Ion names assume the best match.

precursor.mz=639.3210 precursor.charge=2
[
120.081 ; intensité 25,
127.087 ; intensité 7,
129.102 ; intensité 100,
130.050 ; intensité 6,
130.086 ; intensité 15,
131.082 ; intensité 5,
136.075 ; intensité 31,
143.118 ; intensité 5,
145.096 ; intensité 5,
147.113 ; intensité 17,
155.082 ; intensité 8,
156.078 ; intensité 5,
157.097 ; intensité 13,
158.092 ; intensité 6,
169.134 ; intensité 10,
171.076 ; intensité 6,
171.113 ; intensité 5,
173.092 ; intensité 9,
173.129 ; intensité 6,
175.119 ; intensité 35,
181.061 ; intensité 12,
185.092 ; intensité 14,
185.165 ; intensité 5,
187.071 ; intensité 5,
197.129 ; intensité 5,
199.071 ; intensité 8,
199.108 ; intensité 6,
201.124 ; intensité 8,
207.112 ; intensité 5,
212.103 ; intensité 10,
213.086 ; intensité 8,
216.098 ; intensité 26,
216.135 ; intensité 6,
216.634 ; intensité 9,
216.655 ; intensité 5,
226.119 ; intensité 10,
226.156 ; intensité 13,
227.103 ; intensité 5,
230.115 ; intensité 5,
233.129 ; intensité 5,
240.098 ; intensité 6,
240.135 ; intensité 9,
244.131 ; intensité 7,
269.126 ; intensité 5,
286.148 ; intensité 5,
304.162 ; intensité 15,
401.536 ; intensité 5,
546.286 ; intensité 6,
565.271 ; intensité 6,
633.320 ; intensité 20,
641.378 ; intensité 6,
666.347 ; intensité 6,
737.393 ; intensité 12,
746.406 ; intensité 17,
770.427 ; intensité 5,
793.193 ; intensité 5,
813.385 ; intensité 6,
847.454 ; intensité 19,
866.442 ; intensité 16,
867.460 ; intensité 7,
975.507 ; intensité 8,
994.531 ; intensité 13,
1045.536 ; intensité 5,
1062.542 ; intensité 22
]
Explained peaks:
175.119,y1 +R
304.162,y2 +E
546.286,y4 +IE
633.320,y5 +S
746.406,y6 +L
847.454,y7 +T
975.507,y8 +Q
1062.542,y9 +S
216.098,b2 +SQ
158.092,y1-17
286.148,y2-18
199.071,b2-17
Call: SQSQTLSIEER, 99%
Mods: none
Molecular formula: C51H88N16O22
Calculated mass: 1276.6259 Da
Matched intensity: 26%
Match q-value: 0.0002
Observed mass: 1276.627 Da

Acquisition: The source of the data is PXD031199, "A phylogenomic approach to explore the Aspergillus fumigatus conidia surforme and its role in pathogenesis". Conditions of this sample: material: conidial surface peptides (trypsin shaving); medium: potato dextrose agar. The proteins were cleaved with trypsin. Data acquired on Q Exactive HF.